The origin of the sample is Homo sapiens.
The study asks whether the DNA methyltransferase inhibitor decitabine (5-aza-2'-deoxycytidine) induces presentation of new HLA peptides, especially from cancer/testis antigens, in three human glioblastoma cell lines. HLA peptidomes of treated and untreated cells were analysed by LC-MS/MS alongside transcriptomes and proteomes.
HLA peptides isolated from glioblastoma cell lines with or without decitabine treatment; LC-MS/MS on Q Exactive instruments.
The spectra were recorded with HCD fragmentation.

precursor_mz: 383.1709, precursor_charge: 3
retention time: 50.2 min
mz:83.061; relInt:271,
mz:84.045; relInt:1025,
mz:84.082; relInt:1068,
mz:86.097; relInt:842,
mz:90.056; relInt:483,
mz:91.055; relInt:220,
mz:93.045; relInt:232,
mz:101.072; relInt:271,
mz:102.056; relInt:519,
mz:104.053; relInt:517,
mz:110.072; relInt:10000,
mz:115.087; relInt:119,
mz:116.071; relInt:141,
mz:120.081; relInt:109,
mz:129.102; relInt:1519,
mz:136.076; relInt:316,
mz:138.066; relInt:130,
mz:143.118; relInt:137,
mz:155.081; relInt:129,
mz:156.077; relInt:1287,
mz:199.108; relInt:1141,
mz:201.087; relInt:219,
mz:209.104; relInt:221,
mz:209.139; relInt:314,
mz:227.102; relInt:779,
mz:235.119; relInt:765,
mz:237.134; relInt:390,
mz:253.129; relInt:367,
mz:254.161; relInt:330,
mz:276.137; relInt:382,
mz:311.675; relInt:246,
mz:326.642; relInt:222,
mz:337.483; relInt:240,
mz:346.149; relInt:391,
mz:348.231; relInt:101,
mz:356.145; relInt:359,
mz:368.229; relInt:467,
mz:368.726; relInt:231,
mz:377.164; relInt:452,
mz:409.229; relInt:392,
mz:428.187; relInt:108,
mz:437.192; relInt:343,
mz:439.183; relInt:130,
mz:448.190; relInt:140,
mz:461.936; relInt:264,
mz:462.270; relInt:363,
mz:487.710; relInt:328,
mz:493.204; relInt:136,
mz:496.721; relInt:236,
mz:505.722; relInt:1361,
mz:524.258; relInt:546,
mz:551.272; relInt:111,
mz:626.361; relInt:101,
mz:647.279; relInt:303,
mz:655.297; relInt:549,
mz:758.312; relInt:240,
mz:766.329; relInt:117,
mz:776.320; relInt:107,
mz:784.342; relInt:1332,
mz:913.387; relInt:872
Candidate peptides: {"HPEEMDRPH": 0.99}
Monoisotopic mass: 1146.4876 Da | Precursor error: +2.8 ppm | Matched intensity: 70% | Cleavages seen: 8 of 8 | Order not fixed by the main ion series: none
Fragment assignments:
mz,ion
156.08,y1+
253.13,y2+
409.23,y3+
524.26,y4+
655.30,y5+
784.34,y6+
913.39,y7+
505.72,y8++
337.48,y8+++
235.12,b2+
493.20,b4+
448.19,b7++
496.72,b8++
138.07,y1-H2O+
766.33,y6-H2O+
346.15,b3-H2O+
439.18,b7-H2O++
487.71,b8-H2O++
377.16,precursor-H2O+++
199.11,PE-CO internal
227.10,PE internal
254.16,RP internal
356.15,PEE internal
758.31,PEEMDR internal
84.05,Imm-E-H2O
102.06,Imm-E
104.05,Imm-M
110.07,Imm-H